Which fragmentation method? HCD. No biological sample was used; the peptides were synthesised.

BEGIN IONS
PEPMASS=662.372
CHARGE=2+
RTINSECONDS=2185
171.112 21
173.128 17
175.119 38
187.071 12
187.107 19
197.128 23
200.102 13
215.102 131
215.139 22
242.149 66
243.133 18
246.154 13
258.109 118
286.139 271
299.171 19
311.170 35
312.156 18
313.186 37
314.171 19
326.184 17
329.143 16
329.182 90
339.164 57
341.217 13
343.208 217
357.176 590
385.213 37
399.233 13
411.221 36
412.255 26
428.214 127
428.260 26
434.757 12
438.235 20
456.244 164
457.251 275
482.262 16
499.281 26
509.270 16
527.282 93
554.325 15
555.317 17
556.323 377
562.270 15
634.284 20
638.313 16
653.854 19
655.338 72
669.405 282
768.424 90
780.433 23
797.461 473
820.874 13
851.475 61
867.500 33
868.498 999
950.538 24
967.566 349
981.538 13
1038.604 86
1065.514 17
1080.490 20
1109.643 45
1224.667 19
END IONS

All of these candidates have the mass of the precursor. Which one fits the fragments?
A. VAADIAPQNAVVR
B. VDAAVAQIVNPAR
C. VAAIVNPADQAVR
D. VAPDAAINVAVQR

VDAAVAQIVNPAR, choice B.

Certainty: 99%
Marked peaks: y1 175.119 | y2 246.154 | y3 343.208 | y4 457.251 | y5 556.323 | y6 669.405 | y7 797.461 | y7++ 399.233 | y8 868.498 | y8++ 434.757 | y9 967.566 | y10 1038.604 | y11 1109.643 | y12 1224.667 | b2 215.102 | b3 286.139 | b4 357.176 | b5 456.244 | b6 527.282 | b7 655.338 | b8 768.424 | b10 981.538 | y3-NH3 326.184 | y7-NH3 780.433 | y8-NH3 851.475 | y9-NH3 950.538 | b4-H2O 339.164 | b5-H2O 438.235 | b6-H2O 509.270 | b7-NH3 638.313 | a2 187.107 | a4 329.182 | precursor-NH3++ 653.854 | int. AV 171.112 | int. DA 187.071 | int. AQ 200.102 | int. QI 242.149 | int. DAA 258.109 | int. VAQ 299.171 | int. VNP 311.170 | int. AQI 313.186 | int. QIV 341.217 | int. VAQI 412.255